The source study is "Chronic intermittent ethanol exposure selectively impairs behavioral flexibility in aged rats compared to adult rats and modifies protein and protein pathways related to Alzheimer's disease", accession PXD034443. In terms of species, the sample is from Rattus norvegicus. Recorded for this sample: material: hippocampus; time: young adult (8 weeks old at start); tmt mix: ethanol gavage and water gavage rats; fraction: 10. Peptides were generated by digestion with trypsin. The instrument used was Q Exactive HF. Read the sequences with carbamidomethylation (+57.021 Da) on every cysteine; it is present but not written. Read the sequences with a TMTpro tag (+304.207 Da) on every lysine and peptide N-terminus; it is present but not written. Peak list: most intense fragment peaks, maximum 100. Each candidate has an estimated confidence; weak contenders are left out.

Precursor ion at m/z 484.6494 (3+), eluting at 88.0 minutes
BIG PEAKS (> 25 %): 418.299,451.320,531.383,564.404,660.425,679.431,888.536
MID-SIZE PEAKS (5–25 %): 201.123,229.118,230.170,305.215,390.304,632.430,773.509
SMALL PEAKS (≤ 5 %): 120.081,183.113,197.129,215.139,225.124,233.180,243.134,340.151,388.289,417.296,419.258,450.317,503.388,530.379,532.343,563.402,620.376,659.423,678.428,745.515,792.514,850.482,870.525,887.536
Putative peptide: LLEIDLK (confidence 99%)
Calculated monoisotopic mass: 1450.9256 Da | Precursor error: +0.5 ppm | Matched intensity: 91% | Cleavages seen: 6 of 6 | Order not fixed by the main ion series: none
Peak labels: y1 (451.320) | y2 (564.404) | y3 (679.431) | y4 (792.514) | b1 (418.299) | b2 (531.383) | b3 (660.425) | b4 (773.509) | b5 (888.536) | b5-H2O (870.525) | a1 (390.304) | a2 (503.388) | a3 (632.430) | a4 (745.515) | internal ID-CO (201.123) | internal LE-CO (215.139) | internal LE-H2O (225.124) | internal ID (229.118) | internal LE (243.134) | whole tag (305.215)